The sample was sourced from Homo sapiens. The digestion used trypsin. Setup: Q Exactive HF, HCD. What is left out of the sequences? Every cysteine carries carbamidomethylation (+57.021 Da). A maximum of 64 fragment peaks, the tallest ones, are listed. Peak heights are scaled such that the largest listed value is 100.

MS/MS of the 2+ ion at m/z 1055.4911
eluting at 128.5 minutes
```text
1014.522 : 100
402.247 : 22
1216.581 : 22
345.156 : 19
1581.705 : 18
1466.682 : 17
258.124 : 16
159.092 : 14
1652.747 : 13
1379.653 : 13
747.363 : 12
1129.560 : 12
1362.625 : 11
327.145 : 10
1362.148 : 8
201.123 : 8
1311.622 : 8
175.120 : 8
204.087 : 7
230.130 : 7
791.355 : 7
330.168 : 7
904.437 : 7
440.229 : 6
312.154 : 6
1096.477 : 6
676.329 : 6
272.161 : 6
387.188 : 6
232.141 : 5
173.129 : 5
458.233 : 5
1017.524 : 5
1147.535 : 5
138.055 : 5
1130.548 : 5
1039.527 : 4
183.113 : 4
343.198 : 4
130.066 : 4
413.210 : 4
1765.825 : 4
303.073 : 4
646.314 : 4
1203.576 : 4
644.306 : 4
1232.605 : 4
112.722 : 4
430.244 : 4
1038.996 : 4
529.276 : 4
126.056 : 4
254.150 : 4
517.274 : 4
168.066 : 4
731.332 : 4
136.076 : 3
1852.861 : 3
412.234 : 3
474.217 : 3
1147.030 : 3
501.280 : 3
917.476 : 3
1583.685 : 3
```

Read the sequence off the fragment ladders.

Taking the precursor at m/z 1055.4911 with its charge of 2+, we get a neutral mass of 2108.968 Da.

In the y series, reading runs from the C-terminus and begins at water plus a proton (19.018):
y1 175.120: +156.102 = R
y2 232.141: +57.021 = G
y4 402.247: +170.106 = perhaps A + V, or G + L/I (order unknown)
y5 517.274: +115.027 = D
y6 646.314: +129.040 = E
y7 747.363: +101.049 = T
y9 917.476: +170.113 = perhaps A + V, or G + L/I (order unknown)
y10 1014.522: +97.046 = P
y11 1129.560: +115.038 = D
y12 1216.581: +87.021 = S
y13 1379.653: +163.072 = Y
y14 1466.682: +87.029 = S
y15 1581.705: +115.023 = D
y16 1652.747: +71.042 = A
y17 1765.825: +113.078 = L/I
y18 1852.861: +87.036 = S
Final y -> MH+: 257.11 = perhaps A + W, or E + Q (order unknown)

b ions, from the N-terminus, starting at a proton (1.007):
b2 258.124: +257.117 = perhaps A + W, or E + Q (order unknown)
b3 345.156: +87.032 = S
b5 529.276: +184.120 = perhaps A + L/I (order unknown)
b6 644.306: +115.030 = D
b7 731.332: +87.026 = S

From these steps alone: <gap 257.117>SLADSYSDP<gap 170.113>TED<gap 170.106>GR. Leu and Ile weigh the same, so both are written L.

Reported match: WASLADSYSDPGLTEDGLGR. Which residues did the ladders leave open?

- WA: calculated 257.116, observed 257.117
- GL: calculated 170.106, observed 170.113
- GL: calculated 170.106, observed 170.106
Total: 2108.965 Da calculated, 2108.968 Da from the precursor.

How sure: high, 99%
Peak labels: y10+ at 1014.522; y4+ at 402.247; y12+ at 1216.581; b3+ at 345.156; y15+ at 1581.705; y14+ at 1466.682; b2+ at 258.124; W immonium at 159.092; y16+ at 1652.747; y13+ at 1379.653; y7+ at 747.363; y11+ at 1129.560; y13-NH3+ at 1362.625; b3-H2O+ at 327.145; internal SL at 201.123; y1+ at 175.120; a2+ at 230.130; y15++ at 791.355; b4-H2O+ at 440.229; internal ASL at 272.161; internal SLAD at 387.188; y2+ at 232.141; internal SL-CO at 173.129; internal SL-H2O at 183.113; internal ASLA at 343.198; y17+ at 1765.825; y6+ at 646.314; b6+ at 644.306; b5+ at 529.276; internal ASL-H2O at 254.150; y5+ at 517.274; b7+ at 731.332; Y immonium at 136.076; y18+ at 1852.861; a5+ at 501.280; y9+ at 917.476